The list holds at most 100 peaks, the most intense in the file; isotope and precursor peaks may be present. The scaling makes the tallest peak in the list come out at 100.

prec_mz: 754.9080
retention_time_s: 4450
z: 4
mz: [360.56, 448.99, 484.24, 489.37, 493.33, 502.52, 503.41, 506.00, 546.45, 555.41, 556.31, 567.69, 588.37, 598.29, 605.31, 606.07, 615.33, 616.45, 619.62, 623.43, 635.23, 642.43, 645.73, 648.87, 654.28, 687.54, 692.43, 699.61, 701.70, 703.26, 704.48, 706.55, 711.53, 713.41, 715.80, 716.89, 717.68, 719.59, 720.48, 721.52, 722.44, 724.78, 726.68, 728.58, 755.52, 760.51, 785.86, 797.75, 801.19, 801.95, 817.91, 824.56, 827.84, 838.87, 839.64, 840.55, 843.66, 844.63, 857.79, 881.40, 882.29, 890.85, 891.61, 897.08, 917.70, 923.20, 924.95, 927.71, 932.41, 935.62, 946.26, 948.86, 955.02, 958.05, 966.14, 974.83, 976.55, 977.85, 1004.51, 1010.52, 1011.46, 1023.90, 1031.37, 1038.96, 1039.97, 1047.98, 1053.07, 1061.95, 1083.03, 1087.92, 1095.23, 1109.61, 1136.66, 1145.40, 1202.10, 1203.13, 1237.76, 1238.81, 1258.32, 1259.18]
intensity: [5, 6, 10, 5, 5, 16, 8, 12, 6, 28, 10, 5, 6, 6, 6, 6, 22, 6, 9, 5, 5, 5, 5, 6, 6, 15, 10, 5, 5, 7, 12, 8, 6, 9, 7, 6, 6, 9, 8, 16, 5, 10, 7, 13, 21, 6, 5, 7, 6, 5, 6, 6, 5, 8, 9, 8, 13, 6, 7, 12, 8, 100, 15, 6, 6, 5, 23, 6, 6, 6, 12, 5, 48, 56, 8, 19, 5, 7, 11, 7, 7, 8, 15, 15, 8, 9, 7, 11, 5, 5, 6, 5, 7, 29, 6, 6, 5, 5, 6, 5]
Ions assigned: none
Suggested sequence: not identified

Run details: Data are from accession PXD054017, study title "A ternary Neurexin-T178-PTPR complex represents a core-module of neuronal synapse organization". Organisms in this study: Mus musculus and Rattus norvegicus. Protein digestion was performed with trypsin. MS2 fragmentation method: CID. Expect fragment mass errors of up to 0.5 m/z.